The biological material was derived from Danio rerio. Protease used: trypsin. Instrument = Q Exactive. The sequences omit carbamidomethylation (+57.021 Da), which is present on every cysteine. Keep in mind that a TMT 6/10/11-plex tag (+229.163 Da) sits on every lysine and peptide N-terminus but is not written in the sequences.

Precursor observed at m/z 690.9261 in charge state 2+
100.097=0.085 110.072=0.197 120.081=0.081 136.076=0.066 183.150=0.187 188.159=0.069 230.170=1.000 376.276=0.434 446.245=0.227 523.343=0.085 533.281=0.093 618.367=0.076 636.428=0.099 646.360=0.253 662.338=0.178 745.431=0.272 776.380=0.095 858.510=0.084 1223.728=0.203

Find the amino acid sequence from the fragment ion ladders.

Precursor m/z 690.9261 at 2+ works out to 1379.838 Da neutral mass.

y ions, from the C-terminus, starting at water plus a proton (19.018):
y1 376.276: +357.258 = K(+229.16)
y2 523.343: +147.067 = F
y3 636.428: +113.085 = L/I
Mass difference, last y ion to MH+: 744.42 = a gap, left open

Beginning at a proton (1.007), read the b ions from the N-terminus:
b2 446.245: +445.238 = a gap, perhaps D + T, or E + S, after taking off the terminal +229.16
b3 533.281: +87.036 = S
b4 646.360: +113.079 = L/I
b5 745.431: +99.071 = V
b6 858.510: +113.079 = L/I
Delta (MH+ - H2O - last b): 504.32 = a gap, perhaps F + K(+229.16)

Result: (445.238 Da)SLVLFK, incomplete where a mass is shown. Any L could be I.

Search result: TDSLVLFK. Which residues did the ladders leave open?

[+229.1629]-TD weighs 445.238, for the gap of 445.238.
Calculated mass 1379.843 Da; observed 1379.838 Da.

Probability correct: 99%
What each peak is:
ion	m/z
Imm-F	120.08
tag ion	230.17
y1	376.28
b2	446.25
y2	523.34
b3	533.28
a4	618.37
y3	636.43
b4	646.36
b5	745.43
b6	858.51